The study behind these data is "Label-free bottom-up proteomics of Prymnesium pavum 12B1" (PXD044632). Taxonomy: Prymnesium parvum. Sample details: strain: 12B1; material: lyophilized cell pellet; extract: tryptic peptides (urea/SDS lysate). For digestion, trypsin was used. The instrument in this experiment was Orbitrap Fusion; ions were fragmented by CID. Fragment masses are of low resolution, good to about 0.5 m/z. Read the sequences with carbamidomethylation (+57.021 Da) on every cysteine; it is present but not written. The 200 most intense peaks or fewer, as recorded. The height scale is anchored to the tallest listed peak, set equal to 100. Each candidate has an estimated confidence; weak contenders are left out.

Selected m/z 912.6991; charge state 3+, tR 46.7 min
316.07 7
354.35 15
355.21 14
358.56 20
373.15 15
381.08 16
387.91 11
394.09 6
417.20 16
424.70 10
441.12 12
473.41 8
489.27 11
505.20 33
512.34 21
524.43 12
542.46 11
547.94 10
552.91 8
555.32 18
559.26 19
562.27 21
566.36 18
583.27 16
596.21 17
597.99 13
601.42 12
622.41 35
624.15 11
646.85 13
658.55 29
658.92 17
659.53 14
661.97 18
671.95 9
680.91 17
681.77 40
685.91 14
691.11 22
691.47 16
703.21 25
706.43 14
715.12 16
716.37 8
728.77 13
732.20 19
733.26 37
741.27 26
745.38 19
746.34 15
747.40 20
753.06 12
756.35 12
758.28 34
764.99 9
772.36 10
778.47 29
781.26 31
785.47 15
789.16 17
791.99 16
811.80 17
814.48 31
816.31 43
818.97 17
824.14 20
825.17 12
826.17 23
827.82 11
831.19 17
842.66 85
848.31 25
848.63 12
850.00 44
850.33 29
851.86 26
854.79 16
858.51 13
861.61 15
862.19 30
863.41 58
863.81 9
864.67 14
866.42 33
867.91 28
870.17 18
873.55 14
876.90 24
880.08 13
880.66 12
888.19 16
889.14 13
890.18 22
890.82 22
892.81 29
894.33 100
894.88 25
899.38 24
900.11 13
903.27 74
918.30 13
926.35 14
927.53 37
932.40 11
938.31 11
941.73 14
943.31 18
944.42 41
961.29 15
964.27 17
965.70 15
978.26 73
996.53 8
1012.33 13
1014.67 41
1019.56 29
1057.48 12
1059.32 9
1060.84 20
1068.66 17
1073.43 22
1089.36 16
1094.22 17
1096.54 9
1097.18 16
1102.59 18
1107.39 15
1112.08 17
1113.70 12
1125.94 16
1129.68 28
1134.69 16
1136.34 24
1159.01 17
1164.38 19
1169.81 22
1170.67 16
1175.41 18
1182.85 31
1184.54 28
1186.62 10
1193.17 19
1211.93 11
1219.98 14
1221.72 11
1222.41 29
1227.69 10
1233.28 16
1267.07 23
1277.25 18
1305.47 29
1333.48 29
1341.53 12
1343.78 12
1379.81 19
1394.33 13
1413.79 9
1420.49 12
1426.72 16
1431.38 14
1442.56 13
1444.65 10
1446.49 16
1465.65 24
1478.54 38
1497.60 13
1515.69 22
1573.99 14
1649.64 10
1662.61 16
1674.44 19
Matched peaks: [(505.20, "y(5)"), (562.27, "y(6) +G"), (691.47, "y(7) +E"), (863.41, "y(9) +GD"), (978.26, "y(10) +D"), (1107.39, "y(11) +E"), (1164.38, "y(12) +G"), (646.85, "y(14)(2+) +AG"), (1478.54, "y(16) +GE"), (1068.66, "y(22)(2+)"), (1112.08, "y(23)(2+) +S"), (1182.85, "y(25)(2+) +AA"), (601.42, "b(7)"), (814.48, "b(9) +NV"), (1129.68, "b(12) +EAD"), (658.55, "b(14)(2+) +EG"), (1444.65, "b(15) +E"), (1515.69, "b(16) +A"), (758.28, "b(16)(2+)"), (880.08, "b(19)(2+) +GGE"), (1267.07, "b(27)(2+)"), (316.07, "y(3)-17"), (996.53, "b(11)-18"), (1014.67, "b(11) or b(22)-18(2+)")]
Peptide call: AQATAASNVEADEGEAGGEDGDEGDGEGK
ID confidence: confident, 99%
Other candidates: -
Molecular formula: C105H162N32O54; Error: -5.8 ppm; Intensity explained: 18%; Bond coverage: 17 of 28; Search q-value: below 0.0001; Taxon: Prymnesium parvum; Measured neutral mass: 2735.075 Da; Stretches of unproven order: A1-T4, N8-V9, E10-D12, G21-D22, D25-E27, G28-K29